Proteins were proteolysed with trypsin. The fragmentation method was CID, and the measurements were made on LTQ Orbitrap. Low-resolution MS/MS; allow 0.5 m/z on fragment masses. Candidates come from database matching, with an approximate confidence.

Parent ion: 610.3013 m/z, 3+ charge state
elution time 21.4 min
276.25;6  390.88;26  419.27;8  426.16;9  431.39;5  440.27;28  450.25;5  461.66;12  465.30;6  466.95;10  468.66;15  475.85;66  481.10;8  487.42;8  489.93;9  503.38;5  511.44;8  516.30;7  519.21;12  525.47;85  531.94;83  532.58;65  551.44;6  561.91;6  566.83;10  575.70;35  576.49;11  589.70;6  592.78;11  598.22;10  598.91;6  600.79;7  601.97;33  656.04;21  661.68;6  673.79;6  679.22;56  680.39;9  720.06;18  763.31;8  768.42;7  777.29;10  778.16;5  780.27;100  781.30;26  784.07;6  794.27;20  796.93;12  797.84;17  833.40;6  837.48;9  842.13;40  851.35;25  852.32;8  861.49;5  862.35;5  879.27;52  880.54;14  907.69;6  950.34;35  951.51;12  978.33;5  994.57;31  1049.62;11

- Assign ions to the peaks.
  780.27 -> y6, 525.47 -> b10^2, 475.85 -> b9^2, 679.22 -> y5, 879.27 -> y7, 842.13 -> b15^2, 575.70 -> b11^2, 950.34 -> b9, 440.27 -> y7^2, 781.30 -> y6 M+1, 390.88 -> y3 or y6^2, 851.35 -> b8, 656.04 -> b12^2, 720.06 -> b13^2, 519.21 -> y4, 951.51 -> b9 M+1, 1049.62 -> b10, 566.83 -> b11-H2O^2 or y15-H2O^3, 777.29 -> b14^2, 466.95 -> b9-H2O^2, 426.16 -> b8^2, 680.39 -> y5 M+1, 489.93 -> y8^2, 852.32 -> b8 M+1, 768.42 -> b14-H2O^2, 516.30 -> b10-H2O^2, 673.79 -> y12-H2O^2, 276.25 -> y2, 465.30 -> b4, 978.33 -> y8

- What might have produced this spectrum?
  ITHIPTGMVVTC[+57.0215]QDEK
Conf.: 99%

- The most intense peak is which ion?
  That peak, m/z 780.27, is y6: the last 6 residues (TCQDEK), charge 1+.

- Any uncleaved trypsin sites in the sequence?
  Zero missed sites.

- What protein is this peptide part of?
  Peptide chain release factor 1 (prfA, A0A5D0WP10, Acetobacterium wieringae), residues 245 to 260.